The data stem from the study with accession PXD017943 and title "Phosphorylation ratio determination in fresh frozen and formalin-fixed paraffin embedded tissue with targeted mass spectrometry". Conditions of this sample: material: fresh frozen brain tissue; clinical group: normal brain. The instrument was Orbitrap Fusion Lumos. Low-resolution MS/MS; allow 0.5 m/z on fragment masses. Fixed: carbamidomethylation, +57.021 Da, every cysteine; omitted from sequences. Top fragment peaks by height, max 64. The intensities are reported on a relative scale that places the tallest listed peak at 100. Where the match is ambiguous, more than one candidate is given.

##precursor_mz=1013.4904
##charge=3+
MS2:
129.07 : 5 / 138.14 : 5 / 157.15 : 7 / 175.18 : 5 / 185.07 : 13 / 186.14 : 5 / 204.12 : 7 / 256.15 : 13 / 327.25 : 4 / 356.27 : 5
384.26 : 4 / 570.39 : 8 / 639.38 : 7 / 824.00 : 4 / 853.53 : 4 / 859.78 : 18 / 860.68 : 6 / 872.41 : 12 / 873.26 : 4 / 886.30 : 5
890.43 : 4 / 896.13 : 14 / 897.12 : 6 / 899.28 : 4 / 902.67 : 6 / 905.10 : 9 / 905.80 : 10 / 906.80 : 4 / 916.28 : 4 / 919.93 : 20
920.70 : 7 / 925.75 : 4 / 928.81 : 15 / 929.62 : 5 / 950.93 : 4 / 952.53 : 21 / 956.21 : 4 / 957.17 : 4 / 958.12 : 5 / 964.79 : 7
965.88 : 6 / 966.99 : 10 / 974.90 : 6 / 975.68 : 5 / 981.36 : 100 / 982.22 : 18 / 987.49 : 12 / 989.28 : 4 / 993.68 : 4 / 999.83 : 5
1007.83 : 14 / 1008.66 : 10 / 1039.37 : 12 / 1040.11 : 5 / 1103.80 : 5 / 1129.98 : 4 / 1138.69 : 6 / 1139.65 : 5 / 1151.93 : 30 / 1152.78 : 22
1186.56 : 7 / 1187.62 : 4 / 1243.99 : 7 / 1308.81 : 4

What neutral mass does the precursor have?
Mass (neutral) 3037.449 Da, computed as (m/z − 1.00728) × 3.

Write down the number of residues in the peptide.
31 amino acid residues.

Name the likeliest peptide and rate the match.
ALAAGADS(ph)PKTEEARPSPAPGPGTPTGTPTR
Posterior probability: 95%

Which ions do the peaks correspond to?
y23²⁺ (1151.93), y29³⁺ (952.53), y18²⁺ (859.78), y28³⁺ (928.81), prec-H2O³⁺ (1007.83), b3 (256.15), b2 (185.07), y21²⁺ (1039.37), y27-H3PO4³⁺ (872.41), y27³⁺ (905.10), b7 (570.39), b8-H3PO4 (639.38), y12 (1138.69), y12 isotope (1139.65), y1 (175.18), b4 (327.25), b5 (384.26)